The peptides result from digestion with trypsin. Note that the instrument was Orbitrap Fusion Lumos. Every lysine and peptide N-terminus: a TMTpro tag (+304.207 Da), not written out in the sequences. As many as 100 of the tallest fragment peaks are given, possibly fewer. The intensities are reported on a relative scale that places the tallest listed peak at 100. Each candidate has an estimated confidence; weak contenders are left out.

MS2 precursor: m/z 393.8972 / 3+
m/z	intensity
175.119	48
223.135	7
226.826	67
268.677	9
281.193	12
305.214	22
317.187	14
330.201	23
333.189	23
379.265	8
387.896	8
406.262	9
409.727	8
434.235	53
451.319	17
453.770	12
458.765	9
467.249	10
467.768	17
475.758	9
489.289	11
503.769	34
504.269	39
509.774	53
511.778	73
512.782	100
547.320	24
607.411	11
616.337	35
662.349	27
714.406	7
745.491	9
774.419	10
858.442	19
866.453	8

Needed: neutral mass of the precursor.
The value is 1178.670 Da, the product of (m/z − 1.00728) and 3.

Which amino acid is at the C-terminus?
Arginine (R)

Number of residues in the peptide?
8 residues in total.

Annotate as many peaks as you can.
434.235 (y4) | 175.119 (y1) | 616.337 (b3-NH3) | 662.349 (y6) | 547.320 (y5) | 333.189 (y3) | 305.214 (cleaved tag) | 467.768 (b6(2+)) | 317.187 (b3(2+)) | 458.765 (b6-H2O(2+)) | 409.727 (y7(2+)) | 387.896 (prec-H2O(3+))

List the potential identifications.
GRDITSAR, 0.99